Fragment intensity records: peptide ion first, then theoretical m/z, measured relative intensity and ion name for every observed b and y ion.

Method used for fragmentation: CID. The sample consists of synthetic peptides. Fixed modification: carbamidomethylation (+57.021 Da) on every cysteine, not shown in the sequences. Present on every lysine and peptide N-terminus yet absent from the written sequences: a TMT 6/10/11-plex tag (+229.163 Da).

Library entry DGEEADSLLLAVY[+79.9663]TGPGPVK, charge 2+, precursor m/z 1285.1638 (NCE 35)
376.276/20.0 y1;402.219/2.0 b2;475.344/2.0 y2;531.261/9.0 b3;
572.397/23.0 y3;629.418/4.0 y4;660.304/13.0 b4;705.883/1.0 y11++;
726.471/38.0 y5;731.341/6.0 b5;762.425/3.0 y12++;783.493/39.0 y6;
846.368/73.0 b6;862.483/2.0 y14++;884.540/30.0 y7;919.997/8.0 y15++;
933.400/20.0 b7;955.516/7.0 y16++;1020.037/7.0 y17++;1046.484/35.0 b8;
1084.558/5.0 y18++;1127.570/66.0 y8;1159.568/67.0 b9;1226.638/100.0 y9;
1272.652/36.0 b10;1297.675/43.0 y10;1343.689/61.0 b11;1410.760/38.0 y11;
1442.758/38.0 b12;1523.844/15.0 y12;1636.928/9.0 y13;1685.787/13.0 b13;
1723.960/40.0 y14;1786.835/8.0 b14;1838.987/6.0 y15;1843.856/11.0 b15;
1910.024/4.0 y16;1940.909/3.0 b16;1997.931/4.0 b17

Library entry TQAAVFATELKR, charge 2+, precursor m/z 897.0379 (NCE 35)
331.218/14.8 b1;459.276/39.4 b2;473.798/4.9 y6++;530.314/55.8 b3;
532.377/11.5 y2;596.866/3.3 y8++;601.351/96.7 b4;632.385/3.3 y9++;
645.461/75.4 y3;667.903/8.2 y10++;700.419/90.2 b5;731.933/8.2 y11++;
774.503/16.4 y4;809.982/55.8 b11++;847.488/50.8 b6;875.551/95.1 y5;
918.525/27.9 b7;946.588/55.8 y6;1019.572/32.8 b8;1093.657/100.0 y7;
1148.615/26.2 b9;1192.725/54.1 y8;1261.699/9.8 b10;1263.762/59.0 y9;
1334.799/39.4 y10;1462.858/29.5 y11;1618.957/36.1 b11

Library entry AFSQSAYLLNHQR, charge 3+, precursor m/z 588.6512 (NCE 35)
175.119/7.5 y1;220.622/5.0 y3++;277.643/7.5 y4++;301.207/15.0 b1;
303.178/22.5 y2;334.185/12.5 y5++;390.727/12.5 y6++;440.236/27.5 y3;
448.276/17.5 b2;472.259/30.0 y7++;507.778/15.0 y8++;535.308/22.5 b3;
551.294/30.0 y9++;554.279/92.5 y4;615.323/10.0 y10++;658.839/15.0 y11++;
663.366/27.5 b4;667.363/97.5 y5;731.388/25.0 b11++;732.373/100.0 y12++;
750.398/15.0 b5;780.448/40.0 y6;795.417/20.0 b12++;821.435/70.0 b6;
943.511/25.0 y7;984.499/37.5 b7;1014.548/5.0 y8;1097.583/15.0 b8;
1101.580/2.5 y9;1324.710/5.0 b10

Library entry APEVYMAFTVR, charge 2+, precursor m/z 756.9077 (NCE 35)
274.187/2.0 y2;301.207/30.0 b1;375.235/2.0 y3;522.303/2.0 y4;
527.303/13.0 b3;593.341/3.0 y5;606.808/2.0 y10++;626.371/12.0 b4;
724.381/10.0 y6;789.434/17.0 b5;887.444/12.0 y7;920.475/10.0 b6;
986.513/18.0 y8;991.512/12.0 b7;1115.555/3.0 y9;1138.580/7.0 b8;
1212.608/100.0 y10;1239.628/4.0 b9;1338.697/3.0 b10

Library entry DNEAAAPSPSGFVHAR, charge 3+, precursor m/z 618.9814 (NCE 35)
246.156/1.0 y2;315.180/1.0 y5++;343.690/2.0 y6++;345.197/2.0 b1;
383.215/4.0 y3;387.206/1.0 y7++;435.733/33.0 y8++;459.240/2.0 b2;
479.249/5.0 y9++;482.283/6.0 y4;527.775/58.0 y10++;563.294/24.0 y11++;
588.283/16.0 b3;598.812/9.0 y12++;629.352/4.0 y5;634.331/3.0 y13++;
659.320/19.0 b4;686.373/8.0 y6;698.852/2.0 y14++;730.357/39.0 b5;
755.873/3.0 y15++;773.405/16.0 y7;801.394/100.0 b6;805.394/6.0 b14++;
840.913/5.0 b15++;870.458/31.0 y8;957.490/7.0 y9;985.479/9.0 b8;
1054.543/25.0 y10;1082.532/1.0 b9;1125.580/1.0 y11

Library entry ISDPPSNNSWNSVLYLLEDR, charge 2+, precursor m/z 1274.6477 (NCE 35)
430.286/4.0 b2;532.273/2.0 y4;545.313/100.0 b3;642.366/1.0 b4;
645.357/3.0 y5;808.420/5.0 y6;921.504/6.0 y7;940.494/1.0 b7;
1002.495/24.0 y17++;1020.572/2.0 y8;1054.537/1.0 b8;1107.604/3.0 y9;
1141.569/1.0 b9;1221.647/4.0 y10;1407.727/2.0 y11;1441.691/1.0 b11;
1494.759/3.0 y12;1608.802/3.0 y13;1627.791/2.0 b13;1740.875/2.0 b14;
1809.877/4.0 y15;1903.939/1.0 b15;1906.929/2.0 y16